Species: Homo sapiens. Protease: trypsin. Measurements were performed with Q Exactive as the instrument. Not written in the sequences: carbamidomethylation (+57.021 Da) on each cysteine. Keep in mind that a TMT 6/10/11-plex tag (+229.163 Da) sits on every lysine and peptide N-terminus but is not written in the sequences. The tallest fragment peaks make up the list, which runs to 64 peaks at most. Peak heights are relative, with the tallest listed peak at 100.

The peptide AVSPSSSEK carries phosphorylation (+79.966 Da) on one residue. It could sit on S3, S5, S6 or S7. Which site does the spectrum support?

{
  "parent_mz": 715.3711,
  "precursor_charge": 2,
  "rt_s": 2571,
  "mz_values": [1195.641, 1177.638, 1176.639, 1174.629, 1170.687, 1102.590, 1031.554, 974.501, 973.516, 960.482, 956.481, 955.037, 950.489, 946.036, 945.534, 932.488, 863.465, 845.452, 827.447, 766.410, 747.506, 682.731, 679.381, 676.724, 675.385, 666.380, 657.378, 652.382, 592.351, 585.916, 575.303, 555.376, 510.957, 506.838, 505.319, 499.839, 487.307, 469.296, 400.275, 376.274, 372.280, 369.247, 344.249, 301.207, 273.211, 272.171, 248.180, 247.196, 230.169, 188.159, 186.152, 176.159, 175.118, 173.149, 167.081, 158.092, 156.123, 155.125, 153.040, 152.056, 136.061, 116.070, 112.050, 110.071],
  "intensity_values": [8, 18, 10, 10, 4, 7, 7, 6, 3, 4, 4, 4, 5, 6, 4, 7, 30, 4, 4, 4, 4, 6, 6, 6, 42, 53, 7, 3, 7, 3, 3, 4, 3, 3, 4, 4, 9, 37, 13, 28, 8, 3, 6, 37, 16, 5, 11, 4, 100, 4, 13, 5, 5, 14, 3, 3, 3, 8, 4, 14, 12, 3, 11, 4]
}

y5 at 766.410 and y6 at 863.465 can be matched with the modification on S3, but not with it on S5. Ion(s) y4 at 679.381, y5 at 766.410 and y6 at 863.465: match for S3, no match for S6. For y3 at 592.351, y4 at 679.381 and y6 at 863.465, S3 gives a match and placement on S7 gives none. AVS(+79.97)PSSSEK, modified at S3.

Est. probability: 99%
Ion assignments: 230.169 = intact tag, 273.211 = a1, 301.207 = b1, 372.280 = a2, 376.274 = y1, 400.275 = b2, 469.296 = b3-H3PO4, 487.307 = y2-H2O, 505.319 = y2, 592.351 = y3, 666.380 = parent-H3PO4(2+), 679.381 = y4, 766.410 = y5, 827.447 = b7-H3PO4, 845.452 = y6-H2O, 863.465 = y6, 932.488 = y7-H3PO4, 956.481 = b8-H3PO4, 1031.554 = y8-H3PO4